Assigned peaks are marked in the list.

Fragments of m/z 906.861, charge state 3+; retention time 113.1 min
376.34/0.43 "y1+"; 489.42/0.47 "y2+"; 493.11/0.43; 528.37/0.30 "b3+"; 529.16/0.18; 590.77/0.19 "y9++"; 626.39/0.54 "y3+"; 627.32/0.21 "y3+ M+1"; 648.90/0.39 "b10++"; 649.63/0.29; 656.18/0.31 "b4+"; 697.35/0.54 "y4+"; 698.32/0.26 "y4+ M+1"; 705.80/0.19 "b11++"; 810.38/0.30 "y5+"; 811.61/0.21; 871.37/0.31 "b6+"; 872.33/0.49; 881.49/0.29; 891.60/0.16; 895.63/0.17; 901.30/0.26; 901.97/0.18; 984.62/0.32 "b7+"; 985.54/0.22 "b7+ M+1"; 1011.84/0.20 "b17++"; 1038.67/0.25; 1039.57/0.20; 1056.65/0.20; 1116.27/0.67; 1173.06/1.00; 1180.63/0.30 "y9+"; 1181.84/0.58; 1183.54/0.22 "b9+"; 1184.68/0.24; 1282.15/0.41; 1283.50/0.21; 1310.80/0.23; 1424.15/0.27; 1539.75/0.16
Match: [TMT6plex]-QGLQSQIAQILEGGQQLAHLK[TMT6plex] (confidence 0.99)
PTMs: a TMT 6/10/11-plex tag on the N-terminus and a TMT 6/10/11-plex tag on K21
Calculated mass: 2717.5594 Da
Backbone bonds with an ion: 13 of 20
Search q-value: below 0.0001
Stretches of unproven order: Q1-L3, S5-Q6, A8-Q9, G13-Q16

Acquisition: Sample from Mus musculus. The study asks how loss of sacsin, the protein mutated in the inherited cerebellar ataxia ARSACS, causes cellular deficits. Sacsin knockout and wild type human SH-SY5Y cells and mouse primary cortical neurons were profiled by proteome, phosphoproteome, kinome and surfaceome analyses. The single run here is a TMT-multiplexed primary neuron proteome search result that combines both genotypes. The proteins had been digested by trypsin. Method used for fragmentation: CID. Fragments were measured at unit resolution, so match them within 0.5 m/z.